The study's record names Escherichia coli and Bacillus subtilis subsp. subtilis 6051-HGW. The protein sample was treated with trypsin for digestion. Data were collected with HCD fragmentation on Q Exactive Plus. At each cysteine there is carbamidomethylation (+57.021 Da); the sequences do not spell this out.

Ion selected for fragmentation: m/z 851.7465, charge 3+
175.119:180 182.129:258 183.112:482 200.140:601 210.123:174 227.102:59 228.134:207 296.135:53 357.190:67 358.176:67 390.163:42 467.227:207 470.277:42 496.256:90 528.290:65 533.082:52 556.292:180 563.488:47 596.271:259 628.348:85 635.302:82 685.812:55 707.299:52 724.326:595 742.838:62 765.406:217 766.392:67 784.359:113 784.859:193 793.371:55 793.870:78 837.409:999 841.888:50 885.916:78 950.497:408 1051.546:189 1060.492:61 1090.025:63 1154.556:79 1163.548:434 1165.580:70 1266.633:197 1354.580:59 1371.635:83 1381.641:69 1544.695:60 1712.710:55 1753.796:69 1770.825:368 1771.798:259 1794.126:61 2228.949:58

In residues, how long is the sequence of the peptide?
Residue count: 21.

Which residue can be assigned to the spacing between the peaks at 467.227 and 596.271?
The gap equals 129.044 and corresponds to glutamate (E), which has a residue mass of 129.043.

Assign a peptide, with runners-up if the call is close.
QVFLTGHPEYDTNTLLQEYER (prob. 99%)

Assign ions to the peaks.
175.119 -> y1, 200.140 -> a2, 210.123 -> b2-H2O, 227.102 -> int. PE, 228.134 -> b2, 296.135 -> int. TGH, 357.190 -> b3-H2O, 358.176 -> b3-NH3, 390.163 -> int. PEY, 467.227 -> y3, 470.277 -> b4-H2O, 496.256 -> b9-H2O^2+, 596.271 -> y4, 628.348 -> b6-H2O, 635.302 -> b11-H2O^2+, 685.812 -> b12-H2O^2+, 707.299 -> y5-NH3, 724.326 -> y5, 742.838 -> b13-H2O^2+, 765.406 -> b7-H2O, 766.392 -> b7-NH3, 793.371 -> b14-H2O^2+, 793.870 -> b14-NH3^2+, 837.409 -> y6, 885.916 -> y14^2+, 950.497 -> y7, 1051.546 -> y8, 1090.025 -> y18^2+, 1154.556 -> b10-H2O, 1163.548 -> y19^2+, 1165.580 -> y9, 1266.633 -> y10, 1371.635 -> b12-NH3, 1381.641 -> y11, 1544.695 -> y12, 1753.796 -> y14-NH3, 1770.825 -> y14